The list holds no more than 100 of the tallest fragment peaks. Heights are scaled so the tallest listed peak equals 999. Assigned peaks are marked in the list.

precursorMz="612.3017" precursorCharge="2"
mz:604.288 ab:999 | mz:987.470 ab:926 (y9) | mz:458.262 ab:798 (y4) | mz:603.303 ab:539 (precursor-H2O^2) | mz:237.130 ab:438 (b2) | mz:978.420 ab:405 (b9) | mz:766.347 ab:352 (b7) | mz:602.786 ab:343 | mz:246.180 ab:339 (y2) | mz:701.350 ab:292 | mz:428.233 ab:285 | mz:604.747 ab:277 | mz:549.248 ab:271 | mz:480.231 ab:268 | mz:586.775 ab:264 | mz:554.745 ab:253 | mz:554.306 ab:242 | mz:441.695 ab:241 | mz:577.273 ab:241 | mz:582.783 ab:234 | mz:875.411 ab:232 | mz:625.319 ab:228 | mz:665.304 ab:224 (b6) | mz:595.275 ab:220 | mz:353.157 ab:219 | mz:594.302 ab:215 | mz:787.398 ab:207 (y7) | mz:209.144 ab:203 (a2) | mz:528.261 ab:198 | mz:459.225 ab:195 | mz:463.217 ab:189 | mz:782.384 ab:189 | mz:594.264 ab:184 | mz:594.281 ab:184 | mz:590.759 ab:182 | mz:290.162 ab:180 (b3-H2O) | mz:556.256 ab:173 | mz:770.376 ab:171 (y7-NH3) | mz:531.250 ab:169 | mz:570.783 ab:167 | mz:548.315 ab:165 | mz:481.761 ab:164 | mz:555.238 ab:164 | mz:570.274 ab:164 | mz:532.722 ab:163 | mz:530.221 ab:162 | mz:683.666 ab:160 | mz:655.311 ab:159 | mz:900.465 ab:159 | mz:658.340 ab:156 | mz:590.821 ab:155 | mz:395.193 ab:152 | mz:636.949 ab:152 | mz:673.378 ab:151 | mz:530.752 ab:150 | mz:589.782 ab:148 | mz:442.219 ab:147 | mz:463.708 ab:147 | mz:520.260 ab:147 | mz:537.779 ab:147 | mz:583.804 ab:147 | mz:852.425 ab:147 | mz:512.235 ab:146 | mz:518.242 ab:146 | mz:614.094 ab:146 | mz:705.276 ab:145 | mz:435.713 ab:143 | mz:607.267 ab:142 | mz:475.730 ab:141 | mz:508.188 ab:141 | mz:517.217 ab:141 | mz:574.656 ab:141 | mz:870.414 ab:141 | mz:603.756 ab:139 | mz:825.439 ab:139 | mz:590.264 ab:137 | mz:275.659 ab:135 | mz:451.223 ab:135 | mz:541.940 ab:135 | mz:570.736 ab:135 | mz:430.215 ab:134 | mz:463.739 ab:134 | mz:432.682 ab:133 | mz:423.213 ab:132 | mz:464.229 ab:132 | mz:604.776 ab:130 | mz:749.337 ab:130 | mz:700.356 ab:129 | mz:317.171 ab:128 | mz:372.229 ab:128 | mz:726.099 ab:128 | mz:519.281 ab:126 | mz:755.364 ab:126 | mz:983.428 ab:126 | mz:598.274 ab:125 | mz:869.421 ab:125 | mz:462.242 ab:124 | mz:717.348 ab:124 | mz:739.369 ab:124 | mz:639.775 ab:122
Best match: HVAENNTPDVK 0.98
PTMs: none
Molecular formula: C51H82N16O19
Bond coverage: 5 of 10
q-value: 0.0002
From protein: Deoxyribose-phosphate aldolase (deoC, A0A5C6LEJ6)
Protein positions: 53-63
Taxon: Phocaeicola dorei
Stretches of unproven order: H1-V2, A3-E4, P8-D9, V10-K11

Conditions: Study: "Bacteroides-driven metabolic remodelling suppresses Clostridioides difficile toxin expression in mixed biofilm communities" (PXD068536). Sample source (organism): Phocaeicola dorei CL02T00C15. Experimental condition: strain: CL02T00C15; medium: SAB+ broth. Proteins were cut into peptides with trypsin. What were the spectra measured on? timsTOF Pro.